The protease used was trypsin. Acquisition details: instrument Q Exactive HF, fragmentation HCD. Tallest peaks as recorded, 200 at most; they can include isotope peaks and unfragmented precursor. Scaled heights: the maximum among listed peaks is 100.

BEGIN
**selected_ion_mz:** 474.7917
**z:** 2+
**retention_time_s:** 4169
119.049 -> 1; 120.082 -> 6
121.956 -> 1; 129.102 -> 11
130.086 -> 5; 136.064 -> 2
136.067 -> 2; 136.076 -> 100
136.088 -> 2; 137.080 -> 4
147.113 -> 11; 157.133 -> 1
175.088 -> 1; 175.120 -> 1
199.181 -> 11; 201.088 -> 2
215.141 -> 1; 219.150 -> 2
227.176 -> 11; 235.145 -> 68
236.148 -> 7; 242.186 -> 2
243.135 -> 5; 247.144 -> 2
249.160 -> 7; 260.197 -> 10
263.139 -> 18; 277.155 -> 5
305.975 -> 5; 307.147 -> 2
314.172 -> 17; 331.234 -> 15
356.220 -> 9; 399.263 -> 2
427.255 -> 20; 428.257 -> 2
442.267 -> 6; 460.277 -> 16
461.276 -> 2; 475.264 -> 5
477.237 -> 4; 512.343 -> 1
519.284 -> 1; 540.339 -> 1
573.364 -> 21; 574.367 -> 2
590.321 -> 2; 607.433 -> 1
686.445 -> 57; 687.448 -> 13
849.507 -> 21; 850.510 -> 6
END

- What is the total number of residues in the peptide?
  It contains 8 residues.

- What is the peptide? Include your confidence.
  - VYLIEALK	0.99

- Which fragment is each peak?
  129.102: y1-H2O+, 130.086: y1-NH3+, 136.076: imm. Y, 137.080: imm. Y 13C, 147.113: y1+, 199.181: internal-LI-CO, 201.088: internal-EA, 215.141: internal-IE-CO, 227.176: internal-LI, 235.145: a2+, 236.148: a2+ 13C, 242.186: y2-H2O+, 243.135: internal-IE, 249.160: internal-YL-CO, 260.197: y2+, 263.139: b2+, 277.155: internal-YL, 314.172: internal-IEA, 331.234: y3+, 356.220: internal-LIE, 427.255: internal-LIEA, 428.257: internal-LIEA 13C, 442.267: y4-H2O+, 460.277: y4+, 461.276: y4+ 13C, 519.284: internal-YLIE, 573.364: y5+, 574.367: y5+ 13C, 686.445: y6+, 687.448: y6+ 13C, 849.507: y7+, 850.510: y7+ 13C

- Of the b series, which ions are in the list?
  b2.

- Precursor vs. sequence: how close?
  Since the calculated m/z is 474.7919, the error works out to -0.3 ppm.

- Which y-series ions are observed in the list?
  y1, y2, y3, y4, y5, y6 and y7.

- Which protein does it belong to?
  Rhamnogalacturonase A/B/Epimerase-like pectate lyase domain-containing protein (CD630_30230, Q184L0), residues 336 to 343.